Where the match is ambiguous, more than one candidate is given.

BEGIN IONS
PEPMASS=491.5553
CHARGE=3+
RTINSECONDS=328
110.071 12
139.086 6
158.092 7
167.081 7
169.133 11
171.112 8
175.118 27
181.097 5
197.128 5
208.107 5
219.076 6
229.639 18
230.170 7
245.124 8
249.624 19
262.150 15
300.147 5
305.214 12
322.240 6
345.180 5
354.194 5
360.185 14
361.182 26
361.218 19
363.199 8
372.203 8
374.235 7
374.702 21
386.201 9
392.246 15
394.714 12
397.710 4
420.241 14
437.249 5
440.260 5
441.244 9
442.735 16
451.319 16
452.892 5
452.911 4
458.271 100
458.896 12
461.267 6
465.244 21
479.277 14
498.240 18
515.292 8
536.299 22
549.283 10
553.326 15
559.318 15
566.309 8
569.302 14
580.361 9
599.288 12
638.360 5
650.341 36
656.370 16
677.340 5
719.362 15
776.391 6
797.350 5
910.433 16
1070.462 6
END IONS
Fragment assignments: y1 (175.118), y3 (361.182), y3(2+) (181.097), y4 (498.240), y4(2+) (249.624), y5 (599.288), y5(2+) (300.147), b1 (465.244), y1-NH3 (158.092), y7-H3PO4 (797.350), y8-H3PO4 (910.433), b4-H3PO4 (776.391), a1 (437.249), precursor-H3PO4(3+) (458.896), imm(H) (110.071), intact tag (305.214)
Matches: {"[+304.2071]-C[+57.0215]LS[+79.9663]ETHGER": "98%"}
Modifications: a TMTpro tag on the N-terminus, carbamidomethylation on C1 and phosphorylation on S3
Chemical formula: C50[13C]7H95N16[15N]2O23PS
Calculated mass: 1471.6451 Da
Precursor mass error: -0.7 ppm
Explained intensity: 26%
Bond coverage: 5 of 8
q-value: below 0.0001
From protein: E3 SUMO-protein ligase CBX4 (CBX4, O00257)
Position in protein: 413-421
Order taken from the database: L2-E4, G7-E8

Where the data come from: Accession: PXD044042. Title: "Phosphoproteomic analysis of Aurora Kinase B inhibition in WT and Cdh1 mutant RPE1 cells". Sample species: Homo sapiens. Sample details: strain: RPE1; material: cells; tmt mix: wild type and Cdh1 mutant, barasertib and untreated. For digestion, trypsin was used. For these measurements the instrument was Orbitrap Eclipse and fragmentation was done by HCD.